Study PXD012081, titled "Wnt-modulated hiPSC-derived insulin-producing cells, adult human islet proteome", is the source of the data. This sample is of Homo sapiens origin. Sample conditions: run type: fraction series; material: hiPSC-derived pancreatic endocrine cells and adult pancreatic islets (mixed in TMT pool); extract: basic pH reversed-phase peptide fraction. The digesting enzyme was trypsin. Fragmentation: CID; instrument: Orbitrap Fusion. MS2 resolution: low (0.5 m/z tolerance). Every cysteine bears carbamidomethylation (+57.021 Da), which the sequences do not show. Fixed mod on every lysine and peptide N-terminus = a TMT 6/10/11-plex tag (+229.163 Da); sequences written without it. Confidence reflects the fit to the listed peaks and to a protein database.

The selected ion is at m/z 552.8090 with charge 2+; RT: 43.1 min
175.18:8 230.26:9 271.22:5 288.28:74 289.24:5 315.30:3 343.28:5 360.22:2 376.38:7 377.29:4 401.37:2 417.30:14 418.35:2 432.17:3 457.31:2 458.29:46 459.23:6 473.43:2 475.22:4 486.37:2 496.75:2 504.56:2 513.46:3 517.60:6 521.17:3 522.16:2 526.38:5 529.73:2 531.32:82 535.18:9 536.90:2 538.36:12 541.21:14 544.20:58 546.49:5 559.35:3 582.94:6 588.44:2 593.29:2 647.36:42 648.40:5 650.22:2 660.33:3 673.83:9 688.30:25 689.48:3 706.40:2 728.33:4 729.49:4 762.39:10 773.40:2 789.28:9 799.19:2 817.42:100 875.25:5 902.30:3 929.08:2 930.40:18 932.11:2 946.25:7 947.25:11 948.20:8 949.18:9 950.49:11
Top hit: LDTEELR, secure, 99%
Mods: only the fixed ones; Molecular formula: C44[13C]4H82N11[15N]O17; Precursor error: +0.8 ppm; Share of listed intensity explained: 72%; Bond coverage: 6 of 6; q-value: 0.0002; From protein: Zinc finger and SCAN domain-containing protein 18 (ZSCAN18, Q8TBC5); Position in protein: 261-267; Measured neutral mass: 1103.603 Da; Order taken from the database: none
Peak annotations:
175.18	y1
271.22	y2-NH3
288.28	y2
315.30	a1
343.28	b1
417.30	y3
418.35	y3 13C
458.29	b2
459.23	b2 13C
531.32	a3
541.21	b3-H2O
544.20	prec-H2O++
559.35	b3
647.36	y5
648.40	y5 13C
688.30	b4
689.48	b4 13C
762.39	y6
817.42	b5
930.40	b6